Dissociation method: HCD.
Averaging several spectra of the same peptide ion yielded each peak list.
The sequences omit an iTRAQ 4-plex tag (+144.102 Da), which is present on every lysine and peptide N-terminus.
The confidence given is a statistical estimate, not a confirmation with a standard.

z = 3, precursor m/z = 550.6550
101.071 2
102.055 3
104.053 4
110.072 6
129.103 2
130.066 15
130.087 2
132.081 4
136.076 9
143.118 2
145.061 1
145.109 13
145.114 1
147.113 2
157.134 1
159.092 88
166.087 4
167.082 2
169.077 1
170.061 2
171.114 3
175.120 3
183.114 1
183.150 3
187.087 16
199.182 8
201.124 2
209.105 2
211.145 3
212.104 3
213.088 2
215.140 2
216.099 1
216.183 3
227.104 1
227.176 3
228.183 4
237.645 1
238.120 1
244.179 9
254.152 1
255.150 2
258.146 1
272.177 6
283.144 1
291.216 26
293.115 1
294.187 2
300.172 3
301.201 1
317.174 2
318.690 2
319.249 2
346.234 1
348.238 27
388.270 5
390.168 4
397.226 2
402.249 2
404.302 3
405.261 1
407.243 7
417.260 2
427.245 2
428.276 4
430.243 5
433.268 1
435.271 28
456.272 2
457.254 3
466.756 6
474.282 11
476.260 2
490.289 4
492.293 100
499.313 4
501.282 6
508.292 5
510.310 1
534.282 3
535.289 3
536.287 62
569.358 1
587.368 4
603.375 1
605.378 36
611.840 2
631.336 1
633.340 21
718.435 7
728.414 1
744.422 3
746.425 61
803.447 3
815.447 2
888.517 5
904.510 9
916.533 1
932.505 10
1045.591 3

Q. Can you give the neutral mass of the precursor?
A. Multiplying (m/z − 1.00728) by 3 gives a neutral mass of 1648.943 Da.

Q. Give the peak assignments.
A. y1 +K (291.216); y2 +G (348.238); y3 +S (435.271); y4 +G (492.293); y5 +I (605.378); b1 +V (244.179); b2 +Y (407.243); b3 +E (536.287); b4 +P (633.340); b5 +L (746.425); b6 +W (932.505); b7 +L (1045.591); y3-H2O (417.260); y4-H2O (474.282); y4-H2O²⁺ (237.645); y5-H2O (587.368); y5-H2O²⁺ (294.187); b5-H2O (728.414); a1 (216.183); a3 (508.292); a5 (718.435); a6 (904.510); IG-CO internal (143.118); GS internal (145.061); IG internal (171.114); PL-CO internal (183.150); LI-CO internal (199.182); PL internal (211.145); EP internal (227.104); LI internal (227.176); IGS internal (258.146); LW-CO internal (272.177); YE internal (293.115); LW internal (300.172); YEP internal (390.168); PLW internal (397.226); PLWL internal (510.310); imm E (102.055); imm Y (136.076); imm W (159.092); cleaved tag (145.109)

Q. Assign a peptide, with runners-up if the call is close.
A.
* VYEPLWLIGSGK, probability 0.99

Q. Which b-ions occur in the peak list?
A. b1, b2, b3, b4, b5, b6 and b7.

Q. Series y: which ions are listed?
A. y1, y2, y3, y4 and y5.

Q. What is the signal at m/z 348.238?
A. The signal at m/z 348.238 is annotated y2: the last 2 residues (GK), charge 1+.